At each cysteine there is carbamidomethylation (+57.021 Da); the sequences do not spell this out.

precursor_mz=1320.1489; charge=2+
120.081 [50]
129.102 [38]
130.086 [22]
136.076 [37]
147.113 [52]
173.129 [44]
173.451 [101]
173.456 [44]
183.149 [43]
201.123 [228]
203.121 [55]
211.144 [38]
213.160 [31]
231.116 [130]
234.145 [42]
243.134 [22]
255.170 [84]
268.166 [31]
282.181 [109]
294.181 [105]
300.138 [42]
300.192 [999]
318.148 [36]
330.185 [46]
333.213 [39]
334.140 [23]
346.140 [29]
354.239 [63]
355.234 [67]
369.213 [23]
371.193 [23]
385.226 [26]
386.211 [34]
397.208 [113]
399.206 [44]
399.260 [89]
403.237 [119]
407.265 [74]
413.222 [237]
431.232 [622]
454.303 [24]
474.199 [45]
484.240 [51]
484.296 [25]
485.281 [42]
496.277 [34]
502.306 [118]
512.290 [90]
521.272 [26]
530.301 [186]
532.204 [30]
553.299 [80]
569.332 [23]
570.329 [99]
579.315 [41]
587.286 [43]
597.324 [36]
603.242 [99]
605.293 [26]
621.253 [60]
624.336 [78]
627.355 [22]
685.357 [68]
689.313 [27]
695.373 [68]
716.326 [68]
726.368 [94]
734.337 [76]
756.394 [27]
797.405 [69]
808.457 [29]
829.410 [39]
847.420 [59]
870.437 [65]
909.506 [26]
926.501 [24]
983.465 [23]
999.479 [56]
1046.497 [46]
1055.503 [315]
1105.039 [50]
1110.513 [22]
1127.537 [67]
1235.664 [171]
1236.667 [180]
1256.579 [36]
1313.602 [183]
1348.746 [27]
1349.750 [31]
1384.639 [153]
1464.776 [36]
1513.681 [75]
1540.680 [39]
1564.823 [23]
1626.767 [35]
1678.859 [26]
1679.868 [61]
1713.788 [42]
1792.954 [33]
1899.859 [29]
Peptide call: SLVMVPLGESLEAGEQENADYLFK - 0.99
Mods: none
Calculated mass: 2638.2836 Da
Precursor error: -0.1 ppm
Matched intensity: 67%
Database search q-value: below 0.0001
Protein match: Pyruvate-ferredoxin/flavodoxin oxidoreductase (por, A0AA86AQI5)
Protein's organism: Sulfurospirillum multivorans
Order taken from the database: S1-L2, G8-E9
Matched peaks: [(120.081, "immonium F"), (129.102, "y1-H2O+"), (130.086, "y1-NH3+"), (136.076, "immonium Y"), (147.113, "y1+"), (173.129, "a2+"), (183.149, "int. PL-CO"), (201.123, "b2+"), (203.121, "int. VM-CO"), (211.144, "int. PL"), (213.160, "int. LV"), (231.116, "int. VM"), (243.134, "int. LE"), (268.166, "int. PLG"), (282.181, "b3-H2O+"), (294.181, "y2+"), (300.192, "b3+"), (330.185, "int. VMV"), (371.193, "int. LEAG"), (397.208, "int. PLGE"), (403.237, "a4+"), (407.265, "y3+"), (413.222, "b4-H2O+"), (431.232, "b4+"), (484.240, "int. PLGES"), (502.306, "a5+"), (512.290, "b5-H2O+"), (530.301, "b5+"), (553.299, "y4-NH3+"), (570.329, "y4+"), (597.324, "int. PLGESL"), (627.355, "b6+"), (685.357, "y5+"), (756.394, "y6+"), (870.437, "y7+"), (926.501, "b9+"), (999.479, "y8+"), (1046.497, "y19-H2O++"), (1055.503, "y19++"), (1105.039, "y20++"), (1110.513, "y9-NH3+"), (1127.537, "y9+"), (1256.579, "y10+"), (1313.602, "y11+"), (1384.639, "y12+"), (1513.681, "y13+"), (1626.767, "y14+"), (1713.788, "y15+"), (1899.859, "y17+")]

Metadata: The study's record names Sulfurospirillum multivorans and Sulfurospirillum cavolei NBRC 109482. Conditions of this sample: material: cells; extract: crude extract, short SDS gel cleanup. Proteins were proteolysed with trypsin. MS2 spectra: HCD, acquired on Orbitrap Fusion.